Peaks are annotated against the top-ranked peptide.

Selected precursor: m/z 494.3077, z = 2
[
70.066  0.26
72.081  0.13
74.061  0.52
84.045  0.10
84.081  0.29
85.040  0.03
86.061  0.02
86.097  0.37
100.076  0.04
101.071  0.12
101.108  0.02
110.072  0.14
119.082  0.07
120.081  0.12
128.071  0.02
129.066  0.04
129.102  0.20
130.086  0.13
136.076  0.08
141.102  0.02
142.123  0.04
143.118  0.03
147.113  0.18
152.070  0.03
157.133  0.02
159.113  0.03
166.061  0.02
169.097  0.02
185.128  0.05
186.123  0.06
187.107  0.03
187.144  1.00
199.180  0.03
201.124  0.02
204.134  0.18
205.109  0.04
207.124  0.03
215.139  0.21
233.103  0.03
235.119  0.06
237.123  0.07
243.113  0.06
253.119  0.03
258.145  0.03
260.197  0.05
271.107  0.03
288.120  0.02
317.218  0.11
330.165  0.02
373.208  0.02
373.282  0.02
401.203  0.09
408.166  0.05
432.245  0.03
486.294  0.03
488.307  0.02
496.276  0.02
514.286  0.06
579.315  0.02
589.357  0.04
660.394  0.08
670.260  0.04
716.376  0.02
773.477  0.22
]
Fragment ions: 147.113 y(1) +K, 260.197 y(2) +L, 373.282 y(3) +I, 488.307 y(4) +D, 589.357 y(5) +T, 660.394 y(6) +A, 773.477 y(7) +L, 215.139 b(2) +TI, 129.102 y(1)-18, 130.086 y(1)-17, 74.061 a(1), 187.144 a(2), 157.133 int. LA-28, 185.128 int. LA, 288.120 int. ATD, 330.165 int. TDI, 401.203 int. LATD, 84.081 Imm-K-17, 86.097 Imm-L/I, 101.108 Imm-K
Interpretation: TILATDILK
Assignment confidence: secure
Close rivals: none in contention
Modified residues: none
Monoisotopic mass: 986.6012 Da
Share of listed intensity explained: 59%
Backbone bonds with an ion: 7 of 8
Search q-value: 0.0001
Protein: Mitochondrial nucleoid factor 1 (LOC100230361, H0YU82)
Residues: 90-98
Order taken from the database: T1-I2

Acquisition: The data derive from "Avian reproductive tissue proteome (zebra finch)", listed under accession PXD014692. Sample species: Taeniopygia guttata. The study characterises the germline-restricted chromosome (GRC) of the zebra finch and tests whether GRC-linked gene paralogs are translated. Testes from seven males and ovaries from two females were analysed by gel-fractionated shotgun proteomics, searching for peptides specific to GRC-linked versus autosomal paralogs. Conditions of this sample: run type: fraction series; extract: RIPA buffer protein extract, SDS-PAGE in-gel tryptic digest. Digestion was done with trypsin. How were the spectra acquired? On Q Exactive, using HCD.